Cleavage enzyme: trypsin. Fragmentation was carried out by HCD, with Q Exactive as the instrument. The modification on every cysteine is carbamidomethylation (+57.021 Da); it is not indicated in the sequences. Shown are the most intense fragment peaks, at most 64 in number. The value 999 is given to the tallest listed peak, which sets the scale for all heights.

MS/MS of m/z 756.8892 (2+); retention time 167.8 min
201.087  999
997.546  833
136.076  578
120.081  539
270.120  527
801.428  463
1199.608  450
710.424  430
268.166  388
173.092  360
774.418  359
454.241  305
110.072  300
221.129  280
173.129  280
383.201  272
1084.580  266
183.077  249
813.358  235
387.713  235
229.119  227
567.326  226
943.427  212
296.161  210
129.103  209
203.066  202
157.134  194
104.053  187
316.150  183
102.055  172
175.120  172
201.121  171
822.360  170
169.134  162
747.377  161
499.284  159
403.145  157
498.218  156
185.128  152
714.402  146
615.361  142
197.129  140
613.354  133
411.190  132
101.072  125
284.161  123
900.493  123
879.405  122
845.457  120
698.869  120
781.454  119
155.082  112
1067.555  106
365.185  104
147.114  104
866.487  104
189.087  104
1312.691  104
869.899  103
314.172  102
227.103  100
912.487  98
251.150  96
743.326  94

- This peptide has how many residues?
  Peptide length = 14 residues.

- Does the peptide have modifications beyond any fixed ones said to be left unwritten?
  Negative.

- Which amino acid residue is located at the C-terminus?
  Asparagine, written N.

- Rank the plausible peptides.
  - EAIDSPVSFLALHN | 99%

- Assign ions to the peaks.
  - 102.055: a1
- 110.072: immonium H
- 120.081: immonium F
- 157.134: internal-AI-CO
- 169.134: internal-PV-CO
- 173.092: a2
- 183.077: b2-H2O
- 185.128: internal-AI
- 197.129: internal-PV
- 201.087: b2
- 203.066: internal-DS
- 229.119: internal-ID
- 251.150: internal-LH
- 270.120: y2
- 284.161: internal-SPV
- 296.161: b3-H2O
- 314.172: b3
- 316.150: internal-IDS
- 383.201: y3
- 411.190: b4-H2O
- 454.241: y4
- 498.218: b5-H2O
- 567.326: y5
- 801.428: y7
- 900.493: y8
- 997.546: y9
- 1067.555: y10-NH3
- 1084.580: y10
- 1199.608: y11
- 1312.691: y12

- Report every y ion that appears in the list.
  y2, y3, y4, y5, y7, y8, y9, y10, y11 and y12.